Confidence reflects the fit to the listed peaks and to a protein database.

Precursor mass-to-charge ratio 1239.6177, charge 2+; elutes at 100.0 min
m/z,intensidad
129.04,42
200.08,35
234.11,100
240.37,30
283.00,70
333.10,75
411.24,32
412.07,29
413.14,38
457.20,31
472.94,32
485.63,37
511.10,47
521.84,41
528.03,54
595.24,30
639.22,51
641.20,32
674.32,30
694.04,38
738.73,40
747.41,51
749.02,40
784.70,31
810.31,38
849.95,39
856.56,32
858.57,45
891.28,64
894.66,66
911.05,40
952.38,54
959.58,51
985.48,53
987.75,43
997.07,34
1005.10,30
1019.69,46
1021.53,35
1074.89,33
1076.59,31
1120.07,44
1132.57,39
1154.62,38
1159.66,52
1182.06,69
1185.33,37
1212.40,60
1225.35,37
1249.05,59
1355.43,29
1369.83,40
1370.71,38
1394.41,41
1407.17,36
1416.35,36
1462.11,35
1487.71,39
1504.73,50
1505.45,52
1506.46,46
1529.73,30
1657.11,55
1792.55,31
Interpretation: ANADGVQGNFSGDLLQSGGMLIVSK (prob. 0.90)
PTMs: none; Monoisotopic mass: 2477.2220 Da; Error: -0.5 ppm; Cleavages seen: 8 of 24; Order taken from the database: A1-V6, Q7-F10, S11-L14, S17-G18, G19-I22, S24-K25
Matched peaks: 234.11 = y2, 333.10 = y3, 747.41 = y7, 891.28 = y9, 1019.69 = y10, 1132.57 = y11, 1504.73 = y15, 528.03 = b6, 129.04 = y1-H2O, 511.10 = b6-NH3, 639.22 = b7-NH3, 810.31 = b9-NH3

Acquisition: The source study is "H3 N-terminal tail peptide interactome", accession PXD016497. This one is from Xenopus laevis. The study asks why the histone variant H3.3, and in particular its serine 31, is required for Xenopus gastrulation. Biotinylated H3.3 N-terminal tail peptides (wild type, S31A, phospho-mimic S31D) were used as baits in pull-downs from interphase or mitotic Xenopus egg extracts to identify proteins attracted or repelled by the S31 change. Recorded for this sample: material: egg extract; extract: biotinylated H3.3 N-terminal tail peptide pull-down, streptavidin beads. The digestion used trypsin. The spectra come from Orbitrap Fusion, and fragmentation was by HCD. Fragments were measured at unit resolution, so match them within 0.5 m/z.